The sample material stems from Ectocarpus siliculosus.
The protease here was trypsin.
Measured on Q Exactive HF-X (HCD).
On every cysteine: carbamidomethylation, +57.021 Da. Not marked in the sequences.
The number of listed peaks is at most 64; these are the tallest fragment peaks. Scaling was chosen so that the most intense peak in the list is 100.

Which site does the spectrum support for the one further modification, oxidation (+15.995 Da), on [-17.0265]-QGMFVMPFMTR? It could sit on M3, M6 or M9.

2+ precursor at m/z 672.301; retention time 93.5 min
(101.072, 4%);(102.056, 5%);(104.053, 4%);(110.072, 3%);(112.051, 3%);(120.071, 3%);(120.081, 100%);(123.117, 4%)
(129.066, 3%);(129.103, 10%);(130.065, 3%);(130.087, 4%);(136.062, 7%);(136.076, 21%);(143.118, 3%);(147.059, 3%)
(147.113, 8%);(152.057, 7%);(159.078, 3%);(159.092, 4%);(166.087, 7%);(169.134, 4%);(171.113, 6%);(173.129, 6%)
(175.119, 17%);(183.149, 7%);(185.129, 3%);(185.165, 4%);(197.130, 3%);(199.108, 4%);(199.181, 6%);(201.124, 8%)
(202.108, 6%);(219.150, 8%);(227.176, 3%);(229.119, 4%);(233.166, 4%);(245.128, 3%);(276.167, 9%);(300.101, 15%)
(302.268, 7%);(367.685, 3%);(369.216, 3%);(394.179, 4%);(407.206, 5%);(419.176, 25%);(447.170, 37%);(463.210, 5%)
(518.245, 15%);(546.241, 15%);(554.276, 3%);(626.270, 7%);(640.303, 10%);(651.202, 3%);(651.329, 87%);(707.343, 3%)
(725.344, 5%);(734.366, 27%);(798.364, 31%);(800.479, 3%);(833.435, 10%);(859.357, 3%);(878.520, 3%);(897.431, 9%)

It is on M6, making the peptide [-17.0265]-QGMFVM[+15.9949]PFMTR. Agreement with b3 at 300.101, b4 at 447.170 and y6 at 798.364 is found for M6 but not for M3. Placement on M6 fits y3 at 407.206, y4 at 554.276 and y5 at 651.329; placement on M9 does not.

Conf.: 99%
Assignments: 175.119 = y1, 276.167 = y2, 407.206 = y3, 554.276 = y4, 651.329 = y5, 798.364 = y6, 897.431 = y7, 300.101 = b3, 447.170 = b4, 546.241 = b5, 734.366 = y6-CH4SO, 833.435 = y7-CH4SO, 419.176 = a4, 518.245 = a5, 640.303 = precursor-CH4SO²⁺, 245.128 = int PF, 394.179 = int FVM[+15.9949], 101.072 = Imm-Q, 104.053 = Imm-M, 120.081 = Imm-F